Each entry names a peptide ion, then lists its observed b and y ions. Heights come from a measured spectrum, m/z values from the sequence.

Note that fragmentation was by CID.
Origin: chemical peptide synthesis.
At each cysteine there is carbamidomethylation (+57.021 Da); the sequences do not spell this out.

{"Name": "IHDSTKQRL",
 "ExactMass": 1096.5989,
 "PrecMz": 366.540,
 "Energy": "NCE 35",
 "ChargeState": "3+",
 "MZ": [251.150, 272.682, 288.203, 323.206, 416.262, 424.235, 483.759, 492.765, 544.357, 554.257],
 "h": [150, 30, 40, 70, 140, 400, 80, 1000, 30, 20],
 "annotation": ["b2", "y4^2+", "y2", "y5^2+", "y3", "y7^2+", "b8^2+", "y8^2+", "y4", "b5"]}

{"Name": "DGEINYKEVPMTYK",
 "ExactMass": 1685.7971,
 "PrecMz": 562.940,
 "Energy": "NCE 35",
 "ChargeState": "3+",
 "MZ": [173.056, 271.636, 302.098, 310.176, 320.162, 369.696, 411.224, 415.182, 434.218, 475.217, 498.265, 524.751, 529.225, 542.264, 573.277, 579.797, 636.818, 639.317, 689.321, 692.289, 693.360, 738.385, 757.882, 770.853, 786.392, 820.384, 867.428, 949.426, 995.523, 1048.495],
 "h": [20, 20, 90, 20, 350, 50, 60, 50, 30, 260, 230, 250, 30, 50, 20, 20, 300, 1000, 10, 50, 540, 40, 330, 20, 60, 20, 80, 170, 20, 60],
 "annotation": ["b2", "y4^2+", "b3", "y2", "y5^2+", "y6^2+", "y3", "b4", "y7^2+", "b8^2+", "y8^2+", "b9^2+", "b5", "y4", "b10^2+", "y9^2+", "y10^2+", "y5", "b12^2+", "b6", "y11^2+", "y6", "y12^2+", "b13^2+", "y13^2+", "b7", "y7", "b8", "y8", "b9"]}

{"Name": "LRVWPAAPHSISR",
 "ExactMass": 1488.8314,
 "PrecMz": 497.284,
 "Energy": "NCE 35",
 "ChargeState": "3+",
 "MZ": [175.119, 262.151, 270.192, 278.174, 300.167, 326.700, 348.693, 362.219, 369.261, 375.235, 384.212, 397.737, 446.264, 462.267, 468.257, 514.793, 555.340, 558.309, 561.296, 599.326, 610.830, 614.851, 652.393, 658.367, 688.881, 696.379, 723.430, 767.416, 794.467, 838.453, 935.506],
 "h": [20, 40, 10, 10, 160, 50, 560, 80, 20, 100, 70, 190, 30, 370, 110, 90, 60, 70, 20, 150, 30, 1000, 70, 50, 30, 360, 150, 70, 540, 10, 10],
 "annotation": ["y1", "y2", "b2", "b4^2+", "y5^2+", "b5^2+", "y6^2+", "b6^2+", "b3", "y3", "y7^2+", "b7^2+", "b8^2+", "y4", "y9^2+", "b9^2+", "b4", "b10^2+", "y10^2+", "y5", "y11^2+", "b11^2+", "b5", "b12^2+", "y12^2+", "y6", "b6", "y7", "b7", "y8", "y9"]}

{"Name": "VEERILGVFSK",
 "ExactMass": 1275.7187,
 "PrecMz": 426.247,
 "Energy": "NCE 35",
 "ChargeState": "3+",
 "MZ": [229.118, 314.177, 325.697, 370.719, 381.213, 460.290, 480.282, 514.262, 524.811, 537.303, 589.332, 627.346, 650.387, 797.452],
 "h": [100, 20, 30, 70, 40, 40, 20, 10, 1000, 200, 700, 50, 30, 10],
 "annotation": ["b2", "b5^2+", "y6^2+", "b6^2+", "y3", "y8^2+", "y4", "b4", "y9^2+", "y5", "y10^2+", "b5", "y6", "b7"]}

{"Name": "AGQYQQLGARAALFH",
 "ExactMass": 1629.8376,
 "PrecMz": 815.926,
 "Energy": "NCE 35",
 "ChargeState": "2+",
 "MZ": [257.124, 303.145, 416.229, 420.188, 487.266, 537.278, 548.246, 558.303, 572.797, 606.336, 608.315, 664.857, 676.305, 687.867, 714.405, 738.391, 751.897, 780.408, 785.442, 789.389, 842.463, 846.410, 917.448, 955.547, 1073.549, 1083.606, 1144.586, 1211.664, 1215.623, 1328.707, 1374.728, 1475.775],
 "h": [50, 270, 140, 80, 90, 30, 50, 100, 50, 60, 170, 160, 70, 130, 210, 170, 40, 70, 190, 100, 680, 20, 50, 350, 180, 270, 140, 130, 340, 710, 40, 1000],
 "annotation": ["b3", "y2", "y3", "b4", "y4", "b10^2+", "b5", "y5", "b11^2+", "y11^2+", "b12^2+", "b13^2+", "b6", "y12^2+", "y6", "b14^2+", "y13^2+", "y14^2+", "y7", "b7", "y8", "b8", "b9", "y9", "b10", "y10", "b11", "y11", "b12", "b13", "y12", "b14"]}

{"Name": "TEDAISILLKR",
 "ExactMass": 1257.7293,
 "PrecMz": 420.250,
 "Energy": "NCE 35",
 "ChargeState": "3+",
 "MZ": [231.098, 346.124, 365.253, 457.313, 514.827, 529.382, 579.348, 729.498],
 "h": [110, 20, 30, 70, 1000, 10, 110, 10],
 "annotation": ["b2", "b3", "y6^2+", "y8^2+", "y9^2+", "y4", "y10^2+", "y6"]}

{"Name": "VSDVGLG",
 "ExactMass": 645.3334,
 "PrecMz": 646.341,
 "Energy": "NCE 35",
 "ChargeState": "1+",
 "MZ": [302.135, 345.213, 401.203, 458.225, 460.240, 547.272, 571.309],
 "h": [80, 30, 150, 130, 30, 20, 1000],
 "annotation": ["b3", "y4", "b4", "b5", "y5", "y6", "b6"]}

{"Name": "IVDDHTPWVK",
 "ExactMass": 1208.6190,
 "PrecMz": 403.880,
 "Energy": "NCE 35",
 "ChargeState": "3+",
 "MZ": [213.160, 290.640, 315.684, 328.187, 341.164, 384.214, 389.690, 432.261, 441.727, 499.241, 529.313, 548.775, 630.361],
 "h": [140, 20, 20, 10, 50, 20, 20, 10, 50, 1000, 50, 270, 10],
 "annotation": ["b2", "b5^2+", "y5^2+", "b3", "b6^2+", "y6^2+", "b7^2+", "y3", "y7^2+", "y8^2+", "y4", "y9^2+", "y5"]}

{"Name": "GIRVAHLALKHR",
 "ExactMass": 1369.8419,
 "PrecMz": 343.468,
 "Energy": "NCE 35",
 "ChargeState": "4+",
 "MZ": [156.593, 171.113, 175.119, 185.124, 212.131, 220.640, 246.498, 249.163, 273.505, 277.182, 292.184, 311.199, 312.178, 315.863, 317.693, 327.214, 353.898, 369.243, 374.235, 399.584, 400.919, 409.753, 426.282, 437.772, 438.614, 466.295, 473.291, 497.319, 522.825, 530.343, 553.357, 624.394, 634.378],
 "h": [580, 40, 820, 60, 40, 40, 380, 40, 60, 120, 300, 40, 1000, 40, 760, 120, 100, 600, 480, 680, 560, 980, 80, 540, 40, 500, 80, 180, 240, 280, 80, 80, 140],
 "annotation": ["y2^2+", "b2", "y1", "y4^3+", "b6^3+", "y3^2+", "y6^3+", "b5^2+", "b8^3+", "y4^2+", "y7^3+", "b9^3+", "y2", "y8^3+", "b6^2+", "b3", "b10^3+", "y6^2+", "b7^2+", "b11^3+", "y10^3+", "b8^2+", "b4", "y7^2+", "y11^3+", "b9^2+", "y8^2+", "b5", "y9^2+", "b10^2+", "y4", "y5", "b6"]}

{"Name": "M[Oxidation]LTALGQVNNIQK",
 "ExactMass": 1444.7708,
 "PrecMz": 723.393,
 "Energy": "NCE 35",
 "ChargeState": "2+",
 "MZ": [261.127, 275.171, 362.174, 388.255, 433.212, 502.298, 507.291, 546.296, 593.333, 603.317, 616.341, 649.875, 715.410, 731.376, 830.444, 843.468, 900.490, 944.487, 1013.574, 1058.530, 1084.611, 1171.614, 1185.659, 1299.673],
 "h": [90, 40, 60, 40, 70, 100, 10, 210, 50, 50, 270, 10, 250, 30, 140, 150, 1000, 50, 310, 50, 250, 120, 210, 90],
 "annotation": ["b2", "y2", "b3", "y3", "b4", "y4", "y9^2+", "b5", "y11^2+", "b6", "y5", "y12^2+", "y6", "b7", "b8", "y7", "y8", "b9", "y9", "b10", "y10", "b11", "y11", "b12"]}